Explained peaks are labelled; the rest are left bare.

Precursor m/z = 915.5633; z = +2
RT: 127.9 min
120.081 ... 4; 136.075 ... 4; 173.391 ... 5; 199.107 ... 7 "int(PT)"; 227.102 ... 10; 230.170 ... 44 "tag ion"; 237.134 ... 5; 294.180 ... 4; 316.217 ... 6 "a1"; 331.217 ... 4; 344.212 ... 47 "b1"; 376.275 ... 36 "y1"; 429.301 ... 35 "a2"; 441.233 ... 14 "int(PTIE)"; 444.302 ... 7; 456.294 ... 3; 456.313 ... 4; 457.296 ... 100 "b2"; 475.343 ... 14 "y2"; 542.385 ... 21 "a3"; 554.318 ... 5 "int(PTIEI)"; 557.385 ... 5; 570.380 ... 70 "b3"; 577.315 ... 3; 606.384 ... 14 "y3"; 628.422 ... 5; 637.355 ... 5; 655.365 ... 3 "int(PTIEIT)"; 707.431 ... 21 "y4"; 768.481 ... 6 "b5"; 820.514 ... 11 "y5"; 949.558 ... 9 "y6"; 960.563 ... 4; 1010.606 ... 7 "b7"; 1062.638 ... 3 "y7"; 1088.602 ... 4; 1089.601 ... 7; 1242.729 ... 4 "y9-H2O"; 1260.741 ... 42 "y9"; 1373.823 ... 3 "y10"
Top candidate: [+229.1629]-NLIPTIEITMVK[+229.1629] (99%)
Modified residues: a TMT 6/10/11-plex tag on the N-terminus and a TMT 6/10/11-plex tag on K12
Formula: C78[13C]8H150N16[15N]2O22S
Calculated monoisotopic mass: 1829.1102 Da
Explained intensity: 86%
Backbone bonds with an ion: 10 of 11
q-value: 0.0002
Organism: Drosophila melanogaster
Measured neutral mass: 1829.112 Da
Order not shown by the fragments: P4-T5

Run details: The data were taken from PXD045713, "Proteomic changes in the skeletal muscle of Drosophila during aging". The origin of the sample is Drosophila melanogaster. The proteins had been digested by trypsin. Tandem mass spectra were obtained on Orbitrap Fusion by means of HCD fragmentation.